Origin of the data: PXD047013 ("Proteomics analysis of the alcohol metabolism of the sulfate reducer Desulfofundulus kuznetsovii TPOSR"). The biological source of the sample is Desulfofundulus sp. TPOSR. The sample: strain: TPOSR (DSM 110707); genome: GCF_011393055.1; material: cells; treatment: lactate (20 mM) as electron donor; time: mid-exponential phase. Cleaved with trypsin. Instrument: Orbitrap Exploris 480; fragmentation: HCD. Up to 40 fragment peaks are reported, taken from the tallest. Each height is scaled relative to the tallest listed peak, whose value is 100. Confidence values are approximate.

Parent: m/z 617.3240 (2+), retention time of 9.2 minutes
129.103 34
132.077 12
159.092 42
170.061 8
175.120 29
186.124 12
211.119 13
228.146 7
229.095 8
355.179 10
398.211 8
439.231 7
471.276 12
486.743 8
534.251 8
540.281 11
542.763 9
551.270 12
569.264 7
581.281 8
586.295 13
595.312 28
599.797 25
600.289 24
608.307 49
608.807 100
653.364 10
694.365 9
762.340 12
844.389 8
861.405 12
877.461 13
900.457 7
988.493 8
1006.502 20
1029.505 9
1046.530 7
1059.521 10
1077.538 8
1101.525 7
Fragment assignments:
* 175.120 = y1
* 439.231 = y3
* 540.281 = y4
* 653.364 = y5
* 877.461 = y7
* 1006.502 = y8
* 228.146 = b2
* 581.281 = b5
* 694.365 = b6
* 398.211 = b7^2
* 1059.521 = b9
* 988.493 = y8-H2O
* 211.119 = b2-NH3
* 608.807 = precursor-NH3^2
Hits:
1) ARESHLTYTR (very strong, 99%)
Chemical formula: C52H84N18O17; Calculated mass: 1232.6262 Da; Intensity explained: 39%; Backbone bonds with an ion: 6 of 9; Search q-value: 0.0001; Precursor neutral mass: 1232.633 Da; Stretches of unproven order: A1-R2, S4-H5, Y8-T9